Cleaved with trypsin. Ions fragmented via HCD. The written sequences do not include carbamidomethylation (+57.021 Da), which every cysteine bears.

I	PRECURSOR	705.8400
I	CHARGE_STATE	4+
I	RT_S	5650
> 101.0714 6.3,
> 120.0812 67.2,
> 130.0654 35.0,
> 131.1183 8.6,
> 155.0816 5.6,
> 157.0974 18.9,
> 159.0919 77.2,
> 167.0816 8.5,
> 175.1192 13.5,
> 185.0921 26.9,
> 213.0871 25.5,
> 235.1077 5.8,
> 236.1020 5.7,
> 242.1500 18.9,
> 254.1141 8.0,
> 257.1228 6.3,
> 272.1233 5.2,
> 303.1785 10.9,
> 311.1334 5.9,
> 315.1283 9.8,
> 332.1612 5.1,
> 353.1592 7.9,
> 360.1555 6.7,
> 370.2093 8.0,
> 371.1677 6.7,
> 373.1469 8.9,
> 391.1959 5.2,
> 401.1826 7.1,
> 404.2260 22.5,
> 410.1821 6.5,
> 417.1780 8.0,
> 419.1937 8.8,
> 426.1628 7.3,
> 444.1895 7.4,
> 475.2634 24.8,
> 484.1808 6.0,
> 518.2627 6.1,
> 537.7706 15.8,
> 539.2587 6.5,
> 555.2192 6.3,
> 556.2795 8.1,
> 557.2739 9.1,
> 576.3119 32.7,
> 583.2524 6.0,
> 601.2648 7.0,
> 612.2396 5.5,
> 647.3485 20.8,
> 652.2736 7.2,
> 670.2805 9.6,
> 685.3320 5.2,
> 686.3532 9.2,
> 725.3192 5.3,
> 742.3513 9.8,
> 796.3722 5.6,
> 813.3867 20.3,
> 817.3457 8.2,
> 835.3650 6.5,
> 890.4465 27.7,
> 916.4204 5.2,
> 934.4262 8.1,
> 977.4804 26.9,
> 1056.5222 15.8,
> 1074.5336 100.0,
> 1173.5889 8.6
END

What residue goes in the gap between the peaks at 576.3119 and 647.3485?
Gap: 71.0366 | Match: alanine (A) | Residue mass: 71.0371

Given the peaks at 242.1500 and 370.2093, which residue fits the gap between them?
Spacing 128.0593 -> glutamine (Q), residue mass 128.0586.

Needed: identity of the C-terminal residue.
R, that is, arginine.

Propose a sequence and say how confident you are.
- LQQADWAPDFGPSSFVPSWGATATGAR [firm]

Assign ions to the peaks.
101.0714 imm. Q; 120.0812 imm. F; 155.0816 internal GP; 157.0974 internal PS-28; 159.0919 imm. W; 167.0816 internal PS-18; 175.1192 y1; 185.0921 internal PS; 213.0871 internal PD; 235.1077 internal SF; 242.1500 b2; 254.1141 internal PSS-18; 257.1228 internal QQ; 272.1233 internal PSS; 303.1785 y3; 315.1283 internal QAD; 360.1555 internal PDF; 370.2093 b3; 404.2260 y4; 417.1780 internal PDFG; 419.1937 internal PSSF; 444.1895 internal ADWA; 475.2634 y5; 518.2627 internal PSSFV; 537.7706 y11^2; 576.3119 y6; 601.2648 internal PDFGPS; 647.3485 y7; 686.3532 y8-18; 725.3192 b6-17; 742.3513 b6; 813.3867 b7; 890.4465 y9; 977.4804 y10; 1056.5222 y11-18; 1074.5336 y11

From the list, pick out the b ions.
b2, b3, b6 and b7.

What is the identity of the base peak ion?
Assignment for m/z 1074.5336: y11, i.e. the last 11 residues (PSWGATATGAR), charge 1+.